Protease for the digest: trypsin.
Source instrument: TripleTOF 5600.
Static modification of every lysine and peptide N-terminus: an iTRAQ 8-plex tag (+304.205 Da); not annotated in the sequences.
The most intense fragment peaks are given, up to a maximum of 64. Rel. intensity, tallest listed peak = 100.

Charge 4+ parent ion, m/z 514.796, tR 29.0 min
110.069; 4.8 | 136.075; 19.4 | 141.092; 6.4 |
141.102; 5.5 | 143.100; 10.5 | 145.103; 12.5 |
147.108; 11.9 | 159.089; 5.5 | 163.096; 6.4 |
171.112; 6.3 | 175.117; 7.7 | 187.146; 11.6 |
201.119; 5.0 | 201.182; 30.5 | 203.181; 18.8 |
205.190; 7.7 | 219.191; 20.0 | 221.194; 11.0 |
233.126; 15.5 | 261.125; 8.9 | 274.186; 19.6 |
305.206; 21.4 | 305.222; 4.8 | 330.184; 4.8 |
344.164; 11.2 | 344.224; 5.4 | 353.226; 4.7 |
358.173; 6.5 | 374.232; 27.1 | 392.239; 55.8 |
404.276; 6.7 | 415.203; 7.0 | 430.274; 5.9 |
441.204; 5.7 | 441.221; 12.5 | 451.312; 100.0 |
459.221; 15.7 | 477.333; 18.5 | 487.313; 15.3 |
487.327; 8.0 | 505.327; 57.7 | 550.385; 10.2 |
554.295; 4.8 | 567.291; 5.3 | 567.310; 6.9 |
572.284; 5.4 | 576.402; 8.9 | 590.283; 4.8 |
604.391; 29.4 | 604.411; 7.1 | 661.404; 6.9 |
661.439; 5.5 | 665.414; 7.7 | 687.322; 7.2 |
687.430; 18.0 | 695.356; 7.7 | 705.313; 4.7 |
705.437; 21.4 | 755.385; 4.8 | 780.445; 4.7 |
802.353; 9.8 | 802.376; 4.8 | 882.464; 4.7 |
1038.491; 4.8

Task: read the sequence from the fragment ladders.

The precursor sits at m/z 514.796 with charge 4+, so the neutral mass is 2055.155 Da.

From the C-terminus, the y series, with water plus one proton (19.018) as its origin:
y1 451.312: +432.294 = K(+304.21)
y2 550.385: +99.073 = V
y3 665.414: +115.029 = D
y4 780.445: +115.031 = D
Taking the last y ion from MH+ leaves 1275.72 = an unresolved gap

b ions: N-terminus first, starting mass one proton (1.007):
b1 392.239: +391.232 = S with the terminal +304.21
b2 505.327: +113.088 = L/I
b3 604.391: +99.064 = V
b4 705.437: +101.046 = T

b 705.437 plus y 780.445 differs from the neutral mass plus two protons by 571.29 = an unresolved gap

That gives SLVT<gap 571.29>DDVK; these steps do not settle the rest. Read L as L or I.

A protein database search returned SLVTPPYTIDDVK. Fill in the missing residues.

Gap 571.29 -> PPYTI (571.301)
The whole peptide comes to 2055.171 Da, against 2055.155 measured.

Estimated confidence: 99%
Fragment annotation:
* 451.312 = y1
* 550.385 = y2
* 665.414 = y3
* 780.445 = y4
* 392.239 = b1
* 505.327 = b2
* 604.391 = b3
* 705.437 = b4
* 487.313 = b2-H2O
* 687.430 = b4-H2O
* 477.333 = a2
* 576.402 = a3
* 358.173 = PPY internal
* 459.221 = TPPY internal
* 136.075 = immonium Y